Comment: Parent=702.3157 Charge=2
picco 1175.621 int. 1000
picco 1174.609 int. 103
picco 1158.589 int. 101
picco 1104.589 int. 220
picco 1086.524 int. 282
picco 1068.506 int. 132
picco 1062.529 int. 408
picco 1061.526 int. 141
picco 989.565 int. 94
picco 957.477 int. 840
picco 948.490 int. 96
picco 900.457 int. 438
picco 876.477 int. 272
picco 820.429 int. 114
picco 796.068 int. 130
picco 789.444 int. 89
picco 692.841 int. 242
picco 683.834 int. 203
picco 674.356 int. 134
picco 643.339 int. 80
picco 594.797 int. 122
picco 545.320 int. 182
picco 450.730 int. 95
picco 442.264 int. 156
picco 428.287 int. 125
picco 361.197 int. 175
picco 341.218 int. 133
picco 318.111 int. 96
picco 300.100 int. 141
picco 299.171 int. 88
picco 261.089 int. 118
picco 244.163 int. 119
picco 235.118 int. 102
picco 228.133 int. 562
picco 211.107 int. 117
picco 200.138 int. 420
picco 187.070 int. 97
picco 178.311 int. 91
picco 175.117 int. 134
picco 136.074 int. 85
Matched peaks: y1 at 175.117, y2 at 361.197, y4 at 545.320, y5 at 674.356, y7 at 900.457, y7++ at 450.730, y8 at 957.477, y9 at 1086.524, b2 at 187.070, b3 at 318.111, y9-H2O at 1068.506, b3-H2O at 300.100
Ranking:
1) EGMEGPEEAIWR (99%)
Mods: none
Chemical formula: C60H90N16O21S
Precursor mass error: -1.3 ppm
Matched intensity: 33%
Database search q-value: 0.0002
Neutral mass: 1402.617 Da
Residues whose order the peaks leave open: E1-G2, P6-E7, A9-I10

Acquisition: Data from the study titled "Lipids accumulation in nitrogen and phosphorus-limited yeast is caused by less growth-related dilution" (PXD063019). Species listed for the study: Yarrowia lipolytica and Rhodotorula toruloides. Conditions of this sample: strain: IFO0880; material: cells; method: label-free data-dependent acquisition, Orbitrap Fusion Lumos. Digest: trypsin. The experiment used HCD for fragmentation.